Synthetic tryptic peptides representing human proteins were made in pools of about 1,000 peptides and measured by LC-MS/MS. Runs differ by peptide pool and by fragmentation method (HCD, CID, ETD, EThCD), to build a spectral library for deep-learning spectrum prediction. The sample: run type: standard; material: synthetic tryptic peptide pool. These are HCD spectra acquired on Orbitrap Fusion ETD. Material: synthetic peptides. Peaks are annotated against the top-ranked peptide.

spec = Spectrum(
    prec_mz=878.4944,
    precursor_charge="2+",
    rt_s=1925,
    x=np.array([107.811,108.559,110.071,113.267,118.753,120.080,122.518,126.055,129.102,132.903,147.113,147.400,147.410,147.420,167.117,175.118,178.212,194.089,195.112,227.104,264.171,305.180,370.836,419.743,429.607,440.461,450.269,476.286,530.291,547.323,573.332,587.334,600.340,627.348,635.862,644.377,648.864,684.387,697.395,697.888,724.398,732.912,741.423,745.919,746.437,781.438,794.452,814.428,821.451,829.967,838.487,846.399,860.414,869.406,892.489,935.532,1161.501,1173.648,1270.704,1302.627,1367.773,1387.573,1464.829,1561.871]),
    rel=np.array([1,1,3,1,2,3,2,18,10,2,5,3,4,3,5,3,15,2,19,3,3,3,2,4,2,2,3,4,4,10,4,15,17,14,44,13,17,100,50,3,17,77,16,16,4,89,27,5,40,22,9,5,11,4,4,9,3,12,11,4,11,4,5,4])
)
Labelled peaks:
m/z 147.113: y1 +K
m/z 305.180: y3 +SA
m/z 530.291: y6 +PGA
m/z 627.348: y7 +P
m/z 724.398: y8 +P
m/z 821.451: y9 +P
m/z 892.489: y10 +A
m/z 1173.648: y13 +PLA
m/z 587.334: y13++
m/z 1270.704: y14 +P
m/z 635.862: y14++
m/z 1367.773: y15 +P
m/z 684.387: y15++
m/z 1464.829: y16 +P
m/z 732.912: y16++
m/z 1561.871: y17 +P
m/z 781.438: y17++
m/z 829.967: y18++ +P
m/z 195.112: b2 +PP
m/z 935.532: b10
m/z 129.102: y1-H2O
m/z 167.117: a2
m/z 264.171: a3
m/z 450.269: int PPLAA
m/z 476.286: int PPPLA
m/z 547.323: int PPPLAA
m/z 573.332: int PPPPLA
Interpretation: PPPPPPPLAAPPPPGASAK (99%)
Modified residues: none; Elemental formula: C84H130N20O21; Explained intensity: 66%; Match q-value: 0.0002; Measured neutral mass: 1754.974 Da; Termini: one end was not made by the enzyme